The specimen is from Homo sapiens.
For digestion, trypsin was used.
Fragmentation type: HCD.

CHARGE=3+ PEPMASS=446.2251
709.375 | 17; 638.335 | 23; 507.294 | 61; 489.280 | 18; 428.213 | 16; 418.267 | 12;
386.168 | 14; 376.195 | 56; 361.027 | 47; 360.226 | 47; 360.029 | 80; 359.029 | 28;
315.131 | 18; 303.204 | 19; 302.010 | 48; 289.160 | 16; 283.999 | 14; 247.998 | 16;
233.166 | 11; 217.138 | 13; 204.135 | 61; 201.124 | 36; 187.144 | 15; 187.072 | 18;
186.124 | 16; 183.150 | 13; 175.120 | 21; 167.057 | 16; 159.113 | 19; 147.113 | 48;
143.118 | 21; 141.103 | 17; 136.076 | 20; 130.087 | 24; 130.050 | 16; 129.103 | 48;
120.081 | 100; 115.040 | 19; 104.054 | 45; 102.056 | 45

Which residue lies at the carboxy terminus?
Lysine (K).

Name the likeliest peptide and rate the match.
IGEQAEAMFGVGK (prob. 0.99)

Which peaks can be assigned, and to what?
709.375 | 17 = y7; 638.335 | 23 = y6; 507.294 | 61 = y5; 489.280 | 18 = unassigned; 428.213 | 16 = b4; 418.267 | 12 = unassigned;
386.168 | 14 = GEQA internal; 376.195 | 56 = unassigned; 361.027 | 47 = unassigned; 360.226 | 47 = y4; 360.029 | 80 = unassigned; 359.029 | 28 = unassigned;
315.131 | 18 = GEQ internal; 303.204 | 19 = y3; 302.010 | 48 = unassigned; 289.160 | 16 = unassigned; 283.999 | 14 = unassigned; 247.998 | 16 = unassigned;
233.166 | 11 = unassigned; 217.138 | 13 = unassigned; 204.135 | 61 = y2; 201.124 | 36 = unassigned; 187.144 | 15 = unassigned; 187.072 | 18 = GE internal;
186.124 | 16 = y2-H2O; 183.150 | 13 = unassigned; 175.120 | 21 = unassigned; 167.057 | 16 = unassigned; 159.113 | 19 = unassigned; 147.113 | 48 = y1;
143.118 | 21 = a2; 141.103 | 17 = unassigned; 136.076 | 20 = unassigned; 130.087 | 24 = y1-NH3; 130.050 | 16 = unassigned; 129.103 | 48 = y1-H2O;
120.081 | 100 = imm F; 115.040 | 19 = unassigned; 104.054 | 45 = imm M; 102.056 | 45 = imm E

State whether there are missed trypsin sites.
Zero missed sites.

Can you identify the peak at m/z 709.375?
The m/z 709.375 peak is y7, meaning the last 7 residues (AMFGVGK), charge 1+.

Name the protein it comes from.
Inositol 1,4,5-trisphosphate-gated calcium channel ITPR3 (ITPR3, Q14573), residues 1028 to 1040.

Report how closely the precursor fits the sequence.
The error is +3.1 ppm relative to the theoretical m/z of 446.2237.